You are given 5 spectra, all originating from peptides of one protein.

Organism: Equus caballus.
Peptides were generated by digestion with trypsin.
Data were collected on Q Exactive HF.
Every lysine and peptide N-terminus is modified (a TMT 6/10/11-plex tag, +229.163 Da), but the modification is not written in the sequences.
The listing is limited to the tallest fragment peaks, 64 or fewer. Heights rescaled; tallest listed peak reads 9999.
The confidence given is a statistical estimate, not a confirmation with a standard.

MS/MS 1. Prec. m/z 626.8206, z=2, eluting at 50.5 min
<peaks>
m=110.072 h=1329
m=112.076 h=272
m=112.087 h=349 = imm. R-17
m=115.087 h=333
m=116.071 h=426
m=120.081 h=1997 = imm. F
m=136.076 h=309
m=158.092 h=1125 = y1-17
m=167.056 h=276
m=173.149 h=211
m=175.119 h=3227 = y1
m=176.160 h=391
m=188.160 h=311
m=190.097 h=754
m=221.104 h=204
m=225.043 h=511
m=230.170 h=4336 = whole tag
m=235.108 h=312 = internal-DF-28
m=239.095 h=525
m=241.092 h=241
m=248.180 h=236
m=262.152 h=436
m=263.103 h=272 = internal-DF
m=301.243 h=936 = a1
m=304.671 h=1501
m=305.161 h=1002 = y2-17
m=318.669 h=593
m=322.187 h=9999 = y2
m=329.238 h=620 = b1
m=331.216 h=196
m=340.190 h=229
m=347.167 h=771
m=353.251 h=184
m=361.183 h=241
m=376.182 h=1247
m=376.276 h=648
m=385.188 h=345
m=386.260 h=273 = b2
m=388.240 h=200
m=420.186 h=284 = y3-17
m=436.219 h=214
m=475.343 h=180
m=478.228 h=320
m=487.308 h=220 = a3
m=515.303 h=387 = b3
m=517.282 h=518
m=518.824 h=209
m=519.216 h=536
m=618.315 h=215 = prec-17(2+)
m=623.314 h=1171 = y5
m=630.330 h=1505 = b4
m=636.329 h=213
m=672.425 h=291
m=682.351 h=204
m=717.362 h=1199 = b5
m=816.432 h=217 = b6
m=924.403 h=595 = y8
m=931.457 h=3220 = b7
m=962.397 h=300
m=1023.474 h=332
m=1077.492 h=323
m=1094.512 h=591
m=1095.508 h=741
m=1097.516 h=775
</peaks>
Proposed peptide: VGEDSVDFR [99%]

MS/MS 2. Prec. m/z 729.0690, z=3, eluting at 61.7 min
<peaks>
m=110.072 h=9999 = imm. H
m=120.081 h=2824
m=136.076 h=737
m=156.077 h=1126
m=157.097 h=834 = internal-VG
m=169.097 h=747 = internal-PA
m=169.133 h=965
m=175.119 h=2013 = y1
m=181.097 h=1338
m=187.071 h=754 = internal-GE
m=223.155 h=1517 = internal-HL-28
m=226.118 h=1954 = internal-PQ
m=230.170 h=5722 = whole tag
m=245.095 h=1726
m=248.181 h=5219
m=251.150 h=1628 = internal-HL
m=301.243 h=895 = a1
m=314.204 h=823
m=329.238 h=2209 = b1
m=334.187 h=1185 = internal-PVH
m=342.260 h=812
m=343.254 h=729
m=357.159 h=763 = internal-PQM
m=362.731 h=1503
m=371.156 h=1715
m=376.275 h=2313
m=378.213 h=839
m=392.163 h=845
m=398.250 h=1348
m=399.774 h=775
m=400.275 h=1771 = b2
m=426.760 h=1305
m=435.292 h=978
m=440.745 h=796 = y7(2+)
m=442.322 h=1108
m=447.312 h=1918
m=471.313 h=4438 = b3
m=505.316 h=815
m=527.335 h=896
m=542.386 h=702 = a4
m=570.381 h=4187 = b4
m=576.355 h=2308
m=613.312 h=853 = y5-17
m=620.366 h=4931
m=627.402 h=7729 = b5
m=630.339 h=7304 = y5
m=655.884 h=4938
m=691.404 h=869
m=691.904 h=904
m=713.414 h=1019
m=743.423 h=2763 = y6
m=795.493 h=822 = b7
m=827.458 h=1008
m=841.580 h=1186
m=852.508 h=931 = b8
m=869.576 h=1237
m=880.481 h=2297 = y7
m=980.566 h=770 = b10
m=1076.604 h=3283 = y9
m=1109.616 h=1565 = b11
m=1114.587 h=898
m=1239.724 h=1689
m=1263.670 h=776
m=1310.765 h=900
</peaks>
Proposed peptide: VAAVGPAGAGEPVHLPQMVR [99%]

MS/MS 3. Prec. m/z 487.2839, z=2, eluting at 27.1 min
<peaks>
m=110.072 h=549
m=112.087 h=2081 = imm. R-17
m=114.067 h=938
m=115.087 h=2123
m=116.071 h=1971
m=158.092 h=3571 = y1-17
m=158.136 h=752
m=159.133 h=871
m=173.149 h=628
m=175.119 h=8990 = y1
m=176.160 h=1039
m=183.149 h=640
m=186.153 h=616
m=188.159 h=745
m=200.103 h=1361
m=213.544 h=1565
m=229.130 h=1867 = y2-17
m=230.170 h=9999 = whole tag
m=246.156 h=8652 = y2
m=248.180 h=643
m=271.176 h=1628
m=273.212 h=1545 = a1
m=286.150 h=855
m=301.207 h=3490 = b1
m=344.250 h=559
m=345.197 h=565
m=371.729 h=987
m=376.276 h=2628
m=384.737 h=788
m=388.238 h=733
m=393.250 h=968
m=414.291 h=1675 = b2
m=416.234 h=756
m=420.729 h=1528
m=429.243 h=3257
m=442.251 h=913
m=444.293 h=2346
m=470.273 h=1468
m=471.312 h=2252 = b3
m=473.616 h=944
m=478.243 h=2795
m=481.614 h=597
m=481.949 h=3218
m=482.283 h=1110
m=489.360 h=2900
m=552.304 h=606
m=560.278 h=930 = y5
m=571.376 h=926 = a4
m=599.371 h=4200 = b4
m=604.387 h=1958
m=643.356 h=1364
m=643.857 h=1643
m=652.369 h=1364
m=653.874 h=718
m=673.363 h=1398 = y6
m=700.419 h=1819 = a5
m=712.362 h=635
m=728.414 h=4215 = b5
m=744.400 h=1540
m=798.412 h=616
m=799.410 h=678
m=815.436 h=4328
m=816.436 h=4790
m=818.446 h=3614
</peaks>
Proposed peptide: ALGQEAR [99%]

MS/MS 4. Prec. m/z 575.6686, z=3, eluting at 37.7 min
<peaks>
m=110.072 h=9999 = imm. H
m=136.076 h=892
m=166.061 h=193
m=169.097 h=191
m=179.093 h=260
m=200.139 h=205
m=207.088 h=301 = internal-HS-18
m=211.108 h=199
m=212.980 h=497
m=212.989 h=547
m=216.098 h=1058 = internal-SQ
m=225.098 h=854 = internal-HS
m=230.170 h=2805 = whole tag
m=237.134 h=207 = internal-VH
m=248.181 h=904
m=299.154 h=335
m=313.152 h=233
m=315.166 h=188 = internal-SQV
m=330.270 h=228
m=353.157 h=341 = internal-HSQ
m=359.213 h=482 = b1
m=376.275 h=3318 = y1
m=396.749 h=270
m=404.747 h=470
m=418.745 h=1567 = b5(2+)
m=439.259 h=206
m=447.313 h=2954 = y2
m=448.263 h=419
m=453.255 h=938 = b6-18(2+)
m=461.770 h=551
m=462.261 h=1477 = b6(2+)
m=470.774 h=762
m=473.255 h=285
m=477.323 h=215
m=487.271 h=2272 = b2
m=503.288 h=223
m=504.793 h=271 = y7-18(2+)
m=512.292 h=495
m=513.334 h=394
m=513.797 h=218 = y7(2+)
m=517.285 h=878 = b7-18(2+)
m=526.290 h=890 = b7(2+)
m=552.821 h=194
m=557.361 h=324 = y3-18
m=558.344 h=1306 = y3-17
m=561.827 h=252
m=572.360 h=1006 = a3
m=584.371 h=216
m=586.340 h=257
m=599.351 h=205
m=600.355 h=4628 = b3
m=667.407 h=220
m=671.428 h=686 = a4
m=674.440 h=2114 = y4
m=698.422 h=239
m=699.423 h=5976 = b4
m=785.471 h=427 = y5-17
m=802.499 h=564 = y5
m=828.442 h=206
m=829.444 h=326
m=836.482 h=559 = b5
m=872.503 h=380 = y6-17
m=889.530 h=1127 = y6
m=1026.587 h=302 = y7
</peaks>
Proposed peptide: EQLVHSQVQAK [99%]

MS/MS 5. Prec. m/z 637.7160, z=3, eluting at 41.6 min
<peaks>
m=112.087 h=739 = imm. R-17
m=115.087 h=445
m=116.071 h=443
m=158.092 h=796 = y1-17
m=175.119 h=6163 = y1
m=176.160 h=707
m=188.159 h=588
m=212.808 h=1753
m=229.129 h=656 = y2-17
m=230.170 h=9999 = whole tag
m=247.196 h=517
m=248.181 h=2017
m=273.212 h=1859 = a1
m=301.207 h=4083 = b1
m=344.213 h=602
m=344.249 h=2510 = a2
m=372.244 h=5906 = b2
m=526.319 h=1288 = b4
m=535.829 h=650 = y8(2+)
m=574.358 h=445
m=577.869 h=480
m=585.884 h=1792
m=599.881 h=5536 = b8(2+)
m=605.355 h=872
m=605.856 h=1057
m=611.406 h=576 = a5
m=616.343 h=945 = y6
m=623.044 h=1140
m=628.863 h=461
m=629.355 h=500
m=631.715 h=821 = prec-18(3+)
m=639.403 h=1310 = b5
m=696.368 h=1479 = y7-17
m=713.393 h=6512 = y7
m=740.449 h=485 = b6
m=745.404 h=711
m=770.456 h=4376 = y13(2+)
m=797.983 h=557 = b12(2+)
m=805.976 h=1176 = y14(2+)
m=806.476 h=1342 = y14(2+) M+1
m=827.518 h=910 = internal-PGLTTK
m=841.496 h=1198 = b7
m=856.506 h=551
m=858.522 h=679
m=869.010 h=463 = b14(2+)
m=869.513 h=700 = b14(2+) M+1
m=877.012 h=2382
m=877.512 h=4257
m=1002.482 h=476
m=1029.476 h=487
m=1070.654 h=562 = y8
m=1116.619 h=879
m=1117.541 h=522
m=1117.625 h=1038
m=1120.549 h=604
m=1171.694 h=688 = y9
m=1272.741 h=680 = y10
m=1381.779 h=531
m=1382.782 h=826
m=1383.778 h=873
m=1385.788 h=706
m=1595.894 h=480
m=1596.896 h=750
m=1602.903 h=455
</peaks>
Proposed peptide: AAPGLTTKPPTTAAR [99%]

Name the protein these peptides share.
Obscurin (OBSCN, A0A9L0SKN7).